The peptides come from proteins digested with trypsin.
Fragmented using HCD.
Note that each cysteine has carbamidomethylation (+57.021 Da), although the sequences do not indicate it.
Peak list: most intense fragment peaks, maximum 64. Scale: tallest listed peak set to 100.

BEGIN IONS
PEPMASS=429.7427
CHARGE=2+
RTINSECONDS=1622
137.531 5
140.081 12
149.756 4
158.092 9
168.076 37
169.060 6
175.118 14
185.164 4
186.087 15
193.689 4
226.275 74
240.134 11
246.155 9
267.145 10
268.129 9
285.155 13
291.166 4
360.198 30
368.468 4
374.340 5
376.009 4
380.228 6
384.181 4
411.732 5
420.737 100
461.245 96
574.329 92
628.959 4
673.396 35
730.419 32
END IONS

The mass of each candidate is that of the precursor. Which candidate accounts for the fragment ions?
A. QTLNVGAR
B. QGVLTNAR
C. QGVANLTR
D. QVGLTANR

Selected: B, QGVLTNAR. Count the b and y ions that match: 3 for A, 9 for B, 6 for C and 6 for D.

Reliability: 0.99
Annotation:
  175.118 y1
  246.155 y2
  360.198 y3
  461.245 y4
  574.329 y5
  673.396 y6
  730.419 y7
  186.087 b2
  285.155 b3
  168.076 b2-H2O
  169.060 b2-NH3
  267.145 b3-H2O
  268.129 b3-NH3
  380.228 b4-H2O
  158.092 a2
  420.737 prec-H2O 2+